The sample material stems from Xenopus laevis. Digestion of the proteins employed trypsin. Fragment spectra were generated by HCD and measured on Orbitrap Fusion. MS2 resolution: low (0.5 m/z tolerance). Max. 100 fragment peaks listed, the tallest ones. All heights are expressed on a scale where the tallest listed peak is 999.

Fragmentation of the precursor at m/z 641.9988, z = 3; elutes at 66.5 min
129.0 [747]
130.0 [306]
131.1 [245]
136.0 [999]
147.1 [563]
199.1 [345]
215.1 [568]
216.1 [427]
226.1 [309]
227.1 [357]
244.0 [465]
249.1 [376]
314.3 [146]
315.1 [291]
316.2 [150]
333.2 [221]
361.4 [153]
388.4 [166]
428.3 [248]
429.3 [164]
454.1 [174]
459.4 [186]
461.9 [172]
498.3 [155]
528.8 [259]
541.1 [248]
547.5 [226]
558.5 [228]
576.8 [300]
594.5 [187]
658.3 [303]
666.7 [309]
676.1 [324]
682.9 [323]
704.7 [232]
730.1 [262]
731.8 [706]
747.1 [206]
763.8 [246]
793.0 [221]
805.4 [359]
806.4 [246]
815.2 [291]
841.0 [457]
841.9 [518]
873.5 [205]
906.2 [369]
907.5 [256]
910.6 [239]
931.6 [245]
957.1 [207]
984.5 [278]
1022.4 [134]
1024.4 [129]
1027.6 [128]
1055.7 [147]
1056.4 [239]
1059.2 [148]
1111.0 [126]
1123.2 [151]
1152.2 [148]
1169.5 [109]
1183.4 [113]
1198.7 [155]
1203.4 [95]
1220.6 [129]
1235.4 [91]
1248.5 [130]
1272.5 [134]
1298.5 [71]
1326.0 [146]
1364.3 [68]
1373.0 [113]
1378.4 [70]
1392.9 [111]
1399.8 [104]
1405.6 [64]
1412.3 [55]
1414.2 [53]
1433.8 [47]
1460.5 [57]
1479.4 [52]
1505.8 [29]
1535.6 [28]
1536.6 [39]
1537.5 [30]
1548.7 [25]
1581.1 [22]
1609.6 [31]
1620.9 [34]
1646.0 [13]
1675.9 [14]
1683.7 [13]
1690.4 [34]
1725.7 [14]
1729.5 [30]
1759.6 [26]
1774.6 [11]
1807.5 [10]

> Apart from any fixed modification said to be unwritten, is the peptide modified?
Negative.

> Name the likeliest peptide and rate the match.
  NEAFLETNFKEAAAAAVK - 99%

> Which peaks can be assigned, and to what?
- y1+ +K, 147.1
- y5+, 459.4
- y12+, 1220.6
- y14++ +LE, 731.8
- y16++ +AF, 841.0
- b2+ +NE, 244.0
- b3+ +A, 315.1
- b14+, 1536.6
- y1-H2O+, 129.0
- b2-H2O+, 226.1
- y15++ or b7+, 805.4
- b14+ isotope, 1537.5

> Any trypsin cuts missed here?
1, namely after K10.